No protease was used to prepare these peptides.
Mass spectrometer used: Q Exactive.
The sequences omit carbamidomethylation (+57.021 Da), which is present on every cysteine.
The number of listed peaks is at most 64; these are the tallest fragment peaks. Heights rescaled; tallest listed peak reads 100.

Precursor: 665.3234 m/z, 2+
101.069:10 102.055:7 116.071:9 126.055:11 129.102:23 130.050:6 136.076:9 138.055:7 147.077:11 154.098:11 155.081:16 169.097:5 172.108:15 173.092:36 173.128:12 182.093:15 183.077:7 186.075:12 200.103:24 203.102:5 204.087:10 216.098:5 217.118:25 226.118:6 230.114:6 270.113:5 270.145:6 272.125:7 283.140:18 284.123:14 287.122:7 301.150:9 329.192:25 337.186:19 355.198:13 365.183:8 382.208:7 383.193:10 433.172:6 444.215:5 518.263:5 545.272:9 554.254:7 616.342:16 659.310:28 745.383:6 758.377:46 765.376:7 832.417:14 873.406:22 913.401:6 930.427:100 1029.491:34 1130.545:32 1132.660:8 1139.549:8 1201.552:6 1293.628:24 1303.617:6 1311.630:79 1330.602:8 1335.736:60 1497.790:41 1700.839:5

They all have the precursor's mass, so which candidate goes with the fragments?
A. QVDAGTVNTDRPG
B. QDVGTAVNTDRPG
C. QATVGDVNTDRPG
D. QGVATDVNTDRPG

C, sequence QATVGDVNTDRPG. Compare the matched b and y ions: 6 for A, 6 for B, 12 for C and 7 for D.

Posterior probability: 99%
Labelled peaks:
101.07 → a1
155.08 → y2-H2O
172.11 → a2
173.09 → y2
182.09 → b2-H2O
183.08 → b2-NH3
200.10 → b2
216.10 → NT internal
272.13 → VGD internal
283.14 → b3-H2O
284.12 → b3-NH3
301.15 → b3
329.19 → y3
382.21 → b4-H2O
383.19 → b4-NH3
444.22 → y4
545.27 → y5
554.25 → b6-H2O
659.31 → y6
758.38 → y7
873.41 → y8
913.40 → y9-NH3
930.43 → y9
1029.49 → y10
1130.55 → y11
1139.55 → b11-H2O